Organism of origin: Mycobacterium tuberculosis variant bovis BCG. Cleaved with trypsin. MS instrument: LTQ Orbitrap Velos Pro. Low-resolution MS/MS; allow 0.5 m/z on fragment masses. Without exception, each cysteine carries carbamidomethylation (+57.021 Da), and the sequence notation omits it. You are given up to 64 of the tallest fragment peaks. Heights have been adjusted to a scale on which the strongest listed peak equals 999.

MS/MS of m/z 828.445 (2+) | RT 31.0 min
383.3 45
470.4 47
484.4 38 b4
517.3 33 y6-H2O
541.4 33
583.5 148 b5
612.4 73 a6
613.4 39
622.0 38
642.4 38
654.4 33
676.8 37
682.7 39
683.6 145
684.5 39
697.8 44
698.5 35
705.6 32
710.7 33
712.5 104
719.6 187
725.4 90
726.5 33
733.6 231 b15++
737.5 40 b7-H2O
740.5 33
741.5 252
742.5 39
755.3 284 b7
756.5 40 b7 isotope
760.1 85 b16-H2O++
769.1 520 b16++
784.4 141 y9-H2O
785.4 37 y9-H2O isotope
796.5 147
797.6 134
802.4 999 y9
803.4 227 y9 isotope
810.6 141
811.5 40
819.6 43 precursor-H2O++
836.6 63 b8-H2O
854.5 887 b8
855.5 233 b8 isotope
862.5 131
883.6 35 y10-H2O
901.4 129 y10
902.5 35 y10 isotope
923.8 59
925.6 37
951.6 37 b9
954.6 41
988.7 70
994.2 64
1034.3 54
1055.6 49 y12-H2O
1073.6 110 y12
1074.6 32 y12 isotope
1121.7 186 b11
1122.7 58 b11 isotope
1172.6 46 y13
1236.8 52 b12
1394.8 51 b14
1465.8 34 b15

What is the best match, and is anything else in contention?
IKEIVGDVPGIDSAAAT - secure